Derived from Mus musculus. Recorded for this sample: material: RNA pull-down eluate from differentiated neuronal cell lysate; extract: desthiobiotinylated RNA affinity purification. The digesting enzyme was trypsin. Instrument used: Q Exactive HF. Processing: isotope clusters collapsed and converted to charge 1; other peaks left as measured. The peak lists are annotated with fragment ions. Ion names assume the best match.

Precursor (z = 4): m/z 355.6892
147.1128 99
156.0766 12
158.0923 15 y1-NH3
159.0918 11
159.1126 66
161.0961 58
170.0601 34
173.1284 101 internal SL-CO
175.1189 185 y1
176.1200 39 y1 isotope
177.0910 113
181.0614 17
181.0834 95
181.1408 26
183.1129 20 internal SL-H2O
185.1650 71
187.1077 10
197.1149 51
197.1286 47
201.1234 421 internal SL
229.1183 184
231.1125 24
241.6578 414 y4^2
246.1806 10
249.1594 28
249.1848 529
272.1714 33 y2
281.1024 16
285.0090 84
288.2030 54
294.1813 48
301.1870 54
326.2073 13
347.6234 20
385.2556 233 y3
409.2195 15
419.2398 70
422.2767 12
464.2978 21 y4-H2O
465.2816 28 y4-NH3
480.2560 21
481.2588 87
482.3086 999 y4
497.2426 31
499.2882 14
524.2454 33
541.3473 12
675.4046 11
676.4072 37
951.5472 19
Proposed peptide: SSPQHSLSNPLPR
Chance of being right: 0.90
Mods: none
Monoisotopic mass: 1418.7266 Da
Error: +0.8 ppm
Bond coverage: 4 of 12
From protein: Isoform 2 of Serine/threonine-protein kinase tousled-like 2 (Tlk2, O55047-2)
Location: 110-122
Order not shown by the fragments: S1-N9